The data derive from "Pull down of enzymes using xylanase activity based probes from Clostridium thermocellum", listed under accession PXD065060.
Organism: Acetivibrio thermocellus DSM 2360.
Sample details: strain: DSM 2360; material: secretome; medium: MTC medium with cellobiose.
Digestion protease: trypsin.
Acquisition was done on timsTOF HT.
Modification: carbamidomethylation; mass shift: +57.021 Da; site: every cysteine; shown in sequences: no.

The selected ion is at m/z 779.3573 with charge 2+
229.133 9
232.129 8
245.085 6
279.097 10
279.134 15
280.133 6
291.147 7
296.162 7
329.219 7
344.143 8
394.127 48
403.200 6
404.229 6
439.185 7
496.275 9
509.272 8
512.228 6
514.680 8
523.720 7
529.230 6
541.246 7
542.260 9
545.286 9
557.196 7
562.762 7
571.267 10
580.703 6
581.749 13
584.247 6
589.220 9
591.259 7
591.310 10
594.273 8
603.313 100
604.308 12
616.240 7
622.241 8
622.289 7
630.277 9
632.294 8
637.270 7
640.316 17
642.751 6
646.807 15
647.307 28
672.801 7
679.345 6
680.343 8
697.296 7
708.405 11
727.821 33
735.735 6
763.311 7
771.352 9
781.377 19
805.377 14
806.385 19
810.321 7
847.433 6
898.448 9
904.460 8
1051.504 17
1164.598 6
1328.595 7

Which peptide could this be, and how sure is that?
DYDIDEKEFLDR 99%

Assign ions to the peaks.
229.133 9 unassigned
232.129 8 unassigned
245.085 6 unassigned
279.097 10 b2
279.134 15 unassigned
280.133 6 unassigned
291.147 7 unassigned
296.162 7 unassigned
329.219 7 unassigned
344.143 8 unassigned
394.127 48 b3
403.200 6 unassigned
404.229 6 y6++
439.185 7 unassigned
496.275 9 unassigned
509.272 8 unassigned
512.228 6 unassigned
514.680 8 unassigned
523.720 7 unassigned
529.230 6 unassigned
541.246 7 unassigned
542.260 9 unassigned
545.286 9 unassigned
557.196 7 unassigned
562.762 7 unassigned
571.267 10 unassigned
580.703 6 unassigned
581.749 13 unassigned
584.247 6 unassigned
589.220 9 unassigned
591.259 7 unassigned
591.310 10 unassigned
594.273 8 unassigned
603.313 100 unassigned
604.308 12 unassigned
616.240 7 unassigned
622.241 8 b5
622.289 7 unassigned
630.277 9 unassigned
632.294 8 unassigned
637.270 7 unassigned
640.316 17 y10++
642.751 6 unassigned
646.807 15 unassigned
647.307 28 unassigned
672.801 7 unassigned
679.345 6 y5
680.343 8 unassigned
697.296 7 unassigned
708.405 11 unassigned
727.821 33 unassigned
735.735 6 unassigned
763.311 7 unassigned
771.352 9 unassigned
781.377 19 unassigned
805.377 14 unassigned
806.385 19 unassigned
810.321 7 unassigned
847.433 6 unassigned
898.448 9 unassigned
904.460 8 unassigned
1051.504 17 y8
1164.598 6 y9
1328.595 7 unassigned

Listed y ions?
y5, y6, y8, y9 and y10.

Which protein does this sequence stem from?
Aldehyde-alcohol dehydrogenase (Cthe_0423, A3DCI2), residues 822 to 833.

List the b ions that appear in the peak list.
b2, b3 and b5.